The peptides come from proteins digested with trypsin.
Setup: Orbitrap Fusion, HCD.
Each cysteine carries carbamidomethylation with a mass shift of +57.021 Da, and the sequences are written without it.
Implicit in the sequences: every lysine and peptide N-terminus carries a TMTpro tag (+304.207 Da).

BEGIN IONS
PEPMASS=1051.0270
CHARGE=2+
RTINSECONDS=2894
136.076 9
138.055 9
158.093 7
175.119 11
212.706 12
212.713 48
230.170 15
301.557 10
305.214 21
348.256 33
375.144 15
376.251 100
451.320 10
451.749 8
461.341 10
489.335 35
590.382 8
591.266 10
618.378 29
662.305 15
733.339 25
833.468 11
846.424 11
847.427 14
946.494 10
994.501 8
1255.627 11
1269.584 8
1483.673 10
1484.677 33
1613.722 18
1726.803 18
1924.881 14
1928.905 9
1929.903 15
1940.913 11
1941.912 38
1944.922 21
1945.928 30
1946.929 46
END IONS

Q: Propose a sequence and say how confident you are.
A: AIESQCYVIAAAQCGR
Probability correct: 0.99

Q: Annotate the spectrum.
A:
136.08 immonium Y
158.09 y1-NH3
175.12 y1
305.21 whole tag
348.26 a1
375.14 y3-NH3
376.25 b1
461.34 a2
489.34 b2
590.38 a3
591.27 y5
618.38 b3
662.31 y6
733.34 y7
833.47 b5
846.42 y8
1255.63 b8
1483.67 y13

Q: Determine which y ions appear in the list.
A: y1, y5, y6, y7, y8 and y13.

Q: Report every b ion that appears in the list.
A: b1, b2, b3, b5 and b8.

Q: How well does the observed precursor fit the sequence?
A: The deviation from the calculated m/z of 1051.0281 is -1.1 ppm.

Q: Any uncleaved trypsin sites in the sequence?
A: Zero.